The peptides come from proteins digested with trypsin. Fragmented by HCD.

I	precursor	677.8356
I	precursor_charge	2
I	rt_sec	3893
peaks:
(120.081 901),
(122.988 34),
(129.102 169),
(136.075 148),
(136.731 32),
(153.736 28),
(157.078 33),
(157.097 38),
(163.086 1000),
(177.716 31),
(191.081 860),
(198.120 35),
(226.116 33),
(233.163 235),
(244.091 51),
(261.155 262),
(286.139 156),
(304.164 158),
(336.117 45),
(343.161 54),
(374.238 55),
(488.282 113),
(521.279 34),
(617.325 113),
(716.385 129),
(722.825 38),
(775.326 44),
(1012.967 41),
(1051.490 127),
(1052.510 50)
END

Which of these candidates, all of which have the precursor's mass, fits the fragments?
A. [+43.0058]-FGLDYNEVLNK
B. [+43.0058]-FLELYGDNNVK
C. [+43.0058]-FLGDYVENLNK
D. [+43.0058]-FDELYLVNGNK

Best fit: C
Compare the matched b and y ions: 4 for A, 3 for B, 8 for C and 2 for D.

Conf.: 99%
Matched peaks: 163.086 [a1], 120.081 [F immonium], 191.081 [b1], 261.155 [y2], 129.102 [y1-H2O], 304.164 [b2], 286.139 [int. LGD], 136.075 [Y immonium], 716.385 [y6], 1051.490 [y9], 617.325 [y5], 488.282 [y4], 374.238 [y3], 343.161 [int. VEN], 244.091 [int. EN], 336.117 [int. GDY]